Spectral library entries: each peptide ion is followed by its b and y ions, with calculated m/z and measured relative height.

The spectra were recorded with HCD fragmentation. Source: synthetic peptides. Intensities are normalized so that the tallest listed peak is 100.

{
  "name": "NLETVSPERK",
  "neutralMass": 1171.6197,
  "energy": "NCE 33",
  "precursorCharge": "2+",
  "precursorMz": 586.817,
  "mass_to_charge": [147.113, 228.134, 303.214, 308.674, 357.177, 408.732, 458.225, 473.254, 529.309, 529.796, 557.293, 616.341, 644.325, 715.410, 816.457, 945.500, 1026.521, 1058.584],
  "relInt": [2, 61, 8, 1, 30, 4, 9, 12, 35, 9, 2, 78, 1, 41, 93, 100, 2, 1],
  "label": ["y1", "b2", "y2", "y5++", "b3", "y7++", "b4", "y8++", "y4", "y9++", "b5", "y5", "b6", "y6", "y7", "y8", "b9", "y9"]
}

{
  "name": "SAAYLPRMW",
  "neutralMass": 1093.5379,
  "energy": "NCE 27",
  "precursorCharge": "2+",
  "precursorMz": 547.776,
  "mass_to_charge": [159.076, 205.097, 230.114, 351.691, 393.177, 492.239, 506.261, 589.292, 702.376, 865.439, 890.455, 936.476],
  "relInt": [30, 5, 26, 3, 14, 2, 5, 100, 42, 40, 3, 30],
  "label": ["b2", "y1", "b3", "y5++", "b4", "y3", "b5", "y4", "y5", "y6", "b8", "y7"]
}

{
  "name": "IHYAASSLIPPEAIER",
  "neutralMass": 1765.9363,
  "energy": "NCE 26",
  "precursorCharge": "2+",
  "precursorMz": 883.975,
  "mass_to_charge": [175.119, 251.150, 414.214, 485.251, 488.283, 556.288, 643.320, 714.378, 730.352, 811.431, 827.433, 843.436, 924.515, 956.520, 1037.599, 1124.631, 1211.663, 1282.700, 1353.737, 1516.801],
  "relInt": [2, 25, 17, 9, 3, 13, 7, 3, 5, 100, 11, 18, 21, 48, 8, 12, 18, 14, 17, 29],
  "label": ["y1", "b2", "b3", "b4", "y4", "b5", "b6", "y6", "b7", "y7", "y15++", "b8", "y8", "b9", "y9", "y10", "y11", "y12", "y13", "y14"]
}

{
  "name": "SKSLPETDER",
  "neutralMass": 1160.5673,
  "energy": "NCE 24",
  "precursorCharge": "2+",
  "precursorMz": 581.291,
  "mass_to_charge": [216.134, 304.162, 416.250, 746.332, 858.420, 859.416, 946.448],
  "relInt": [42, 42, 33, 100, 33, 25, 67],
  "label": ["b2", "y2", "b4", "y6", "b8", "y7", "y8"]
}

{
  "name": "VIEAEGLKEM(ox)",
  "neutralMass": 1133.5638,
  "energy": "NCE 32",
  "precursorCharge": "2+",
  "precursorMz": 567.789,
  "mass_to_charge": [166.053, 213.160, 295.096, 342.202, 413.239, 423.191, 536.275, 593.296, 722.339, 793.376, 922.419, 1035.503],
  "relInt": [100, 85, 27, 31, 7, 67, 21, 83, 47, 67, 99, 9],
  "label": ["y1", "b2", "y2", "b3", "b4", "y3", "y4", "y5", "y6", "y7", "y8", "y9"]
}